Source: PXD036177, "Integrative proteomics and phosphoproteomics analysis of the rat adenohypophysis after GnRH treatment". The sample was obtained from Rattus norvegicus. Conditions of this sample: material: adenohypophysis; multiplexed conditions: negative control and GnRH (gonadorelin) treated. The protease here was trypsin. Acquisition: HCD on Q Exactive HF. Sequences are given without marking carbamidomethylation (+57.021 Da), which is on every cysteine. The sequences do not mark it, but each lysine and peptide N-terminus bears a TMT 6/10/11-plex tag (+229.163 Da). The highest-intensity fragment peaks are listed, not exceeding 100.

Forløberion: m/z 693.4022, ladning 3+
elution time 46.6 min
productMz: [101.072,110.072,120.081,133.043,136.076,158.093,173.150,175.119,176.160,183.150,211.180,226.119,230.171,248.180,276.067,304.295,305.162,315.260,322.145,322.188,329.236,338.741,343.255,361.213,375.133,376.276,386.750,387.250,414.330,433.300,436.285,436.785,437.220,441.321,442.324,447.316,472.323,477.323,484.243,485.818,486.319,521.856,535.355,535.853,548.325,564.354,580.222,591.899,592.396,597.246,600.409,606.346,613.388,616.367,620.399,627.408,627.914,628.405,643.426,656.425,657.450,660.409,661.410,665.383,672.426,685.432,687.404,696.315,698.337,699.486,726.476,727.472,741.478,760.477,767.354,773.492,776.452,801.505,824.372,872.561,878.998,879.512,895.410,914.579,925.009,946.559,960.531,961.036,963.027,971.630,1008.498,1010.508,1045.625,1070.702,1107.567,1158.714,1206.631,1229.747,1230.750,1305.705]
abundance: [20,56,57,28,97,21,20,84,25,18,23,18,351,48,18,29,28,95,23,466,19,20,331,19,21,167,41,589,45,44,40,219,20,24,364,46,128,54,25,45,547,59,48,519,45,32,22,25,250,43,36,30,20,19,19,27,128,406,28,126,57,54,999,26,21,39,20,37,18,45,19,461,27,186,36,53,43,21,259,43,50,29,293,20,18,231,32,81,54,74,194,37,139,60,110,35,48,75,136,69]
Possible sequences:
1) KADVVVLAGAVCDFR, firm
PTMs: only the fixed ones
Chemical formula: C87[13C]8H158N22[15N]2O25S
Error: +4.2 ppm
Share of listed intensity explained: 46%
Backbone bonds with an ion: 12 of 14
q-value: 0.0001
Neutral mass: 2077.185 Da
Order taken from the database: K1-D3
Interpreted peaks: b3^2+ (387.25), b5^2+ (486.32), b6^2+ (535.85), y2 (322.19), whole tag (230.17), y8 (895.41), y7 (824.37), b7^2+ (592.40), b4^2+ (436.79), y9 (1008.50), b8^2+ (627.91), b9^2+ (656.43), y10 (1107.57), y1 (175.12), b5 (971.63), y12 (1305.71), b6 (1070.70), imm(F) (120.08), b3 (773.49), y11 (1206.63), y4 (597.25), b4 (872.56), y5 (696.32), y6 (767.35), y2-NH3 (305.16), imm(C(cam)) (133.04), b11^2+ (741.48), y4-NH3 (580.22), y1-NH3 (158.09), VCD internal (375.13), y3 (437.22), precursor-H2O^3+ (687.40), CD internal (276.07)